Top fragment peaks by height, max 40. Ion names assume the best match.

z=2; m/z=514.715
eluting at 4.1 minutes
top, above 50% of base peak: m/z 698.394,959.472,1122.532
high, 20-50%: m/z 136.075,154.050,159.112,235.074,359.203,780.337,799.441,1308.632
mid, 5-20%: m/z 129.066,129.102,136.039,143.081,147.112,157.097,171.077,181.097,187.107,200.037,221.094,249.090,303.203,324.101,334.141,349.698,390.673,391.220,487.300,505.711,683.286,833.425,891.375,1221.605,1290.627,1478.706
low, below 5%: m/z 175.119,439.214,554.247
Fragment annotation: 129.102 y1-H2O, 136.075 imm. Y, 147.112 y1, 221.094 a2, 249.090 b2, 390.673 y6 2+, 439.214 y3, 505.711 precursor-H2O 2+, 554.247 y4, 683.286 y5, 780.337 y6
Peptide call: M(ox)TPEDYEK
Posterior probability: 99%
Could also be: n/a
Modifications: oxidation on M1; Formula: C43H65N9O18S; Calculated monoisotopic mass: 1027.4168 Da; Measured neutral mass: 1027.415 Da; Order not shown by the fragments: M1-T2, Y6-E7

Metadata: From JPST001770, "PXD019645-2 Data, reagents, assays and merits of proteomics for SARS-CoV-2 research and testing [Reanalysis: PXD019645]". Proteolytic enzyme: trypsin. Mass spectrometer used: Orbitrap Fusion Lumos.